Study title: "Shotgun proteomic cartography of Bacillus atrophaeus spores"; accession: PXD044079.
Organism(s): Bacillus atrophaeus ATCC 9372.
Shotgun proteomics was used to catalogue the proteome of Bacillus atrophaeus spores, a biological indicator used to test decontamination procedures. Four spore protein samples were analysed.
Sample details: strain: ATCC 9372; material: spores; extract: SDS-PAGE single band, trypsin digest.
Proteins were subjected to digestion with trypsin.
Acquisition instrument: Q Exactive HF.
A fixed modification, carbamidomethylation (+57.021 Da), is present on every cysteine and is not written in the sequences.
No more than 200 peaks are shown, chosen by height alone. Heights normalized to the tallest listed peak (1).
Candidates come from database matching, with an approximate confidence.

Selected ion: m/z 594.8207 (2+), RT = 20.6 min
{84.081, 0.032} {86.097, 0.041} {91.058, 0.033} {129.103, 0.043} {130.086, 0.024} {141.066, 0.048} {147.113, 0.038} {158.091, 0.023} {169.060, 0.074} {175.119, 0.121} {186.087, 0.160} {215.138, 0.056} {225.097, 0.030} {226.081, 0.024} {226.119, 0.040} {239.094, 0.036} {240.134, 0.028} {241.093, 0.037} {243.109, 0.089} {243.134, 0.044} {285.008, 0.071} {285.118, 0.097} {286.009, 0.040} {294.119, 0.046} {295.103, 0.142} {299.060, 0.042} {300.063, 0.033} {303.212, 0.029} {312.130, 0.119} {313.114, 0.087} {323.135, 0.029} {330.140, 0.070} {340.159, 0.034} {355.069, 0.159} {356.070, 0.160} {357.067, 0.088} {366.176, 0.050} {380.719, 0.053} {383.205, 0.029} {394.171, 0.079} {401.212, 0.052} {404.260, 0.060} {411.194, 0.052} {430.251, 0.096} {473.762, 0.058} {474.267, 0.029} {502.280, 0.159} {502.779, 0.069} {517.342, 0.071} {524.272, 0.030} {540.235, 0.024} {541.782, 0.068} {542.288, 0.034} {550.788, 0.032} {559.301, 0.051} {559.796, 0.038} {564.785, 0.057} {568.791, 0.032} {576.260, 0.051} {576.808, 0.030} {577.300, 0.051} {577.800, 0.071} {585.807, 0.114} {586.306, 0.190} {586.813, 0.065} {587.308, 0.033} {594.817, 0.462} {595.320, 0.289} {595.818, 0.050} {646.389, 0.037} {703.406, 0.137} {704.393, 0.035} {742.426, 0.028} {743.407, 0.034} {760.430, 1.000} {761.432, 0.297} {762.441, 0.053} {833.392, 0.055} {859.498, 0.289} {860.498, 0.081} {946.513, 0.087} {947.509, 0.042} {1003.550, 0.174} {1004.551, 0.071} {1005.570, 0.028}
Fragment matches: 84.081 is K-NH3 immonium; 86.097 is L/I immonium; 158.091 is a2; 169.060 is b2-NH3; 175.119 is y1; 186.087 is b2; 215.138 is int(IT); 225.097 is b3-H2O; 226.081 is b3-NH3; 243.109 is b3; 243.134 is int(EI); 303.212 is y2; 312.130 is b4-H2O; 313.114 is b4-NH3; 330.140 is b4; 380.719 is y7++; 404.260 is y3; 411.194 is b5-H2O; 430.251 is y8++; 502.280 is y10++; 502.779 is y10++ 13C; 517.342 is y4; 550.788 is y11-NH3++; 559.301 is y11++; 585.807 is precursor-H2O++; 586.306 is precursor-NH3++; 586.813 is precursor-NH3++ 13C; 594.817 is precursor++; 595.320 is precursor++ 13C; 595.818 is precursor++ 13C2; 646.389 is y5; 703.406 is y6; 742.426 is y7-H2O; 743.407 is y7-NH3; 760.430 is y7; 761.432 is y7 13C; 762.441 is y7 13C2; 859.498 is y8; 860.498 is y8 13C; 1003.550 is y10; 1004.551 is y10 13C
First choice: ANGSVGGEITKR
ID confidence: 99%
Modified residues: none
Elemental formula: C48H85N17O18
Calculated monoisotopic mass: 1187.6258 Da
Error: +0.8 ppm
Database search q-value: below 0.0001
Precursor neutral mass: 1187.627 Da
Residues the ladder does not order: none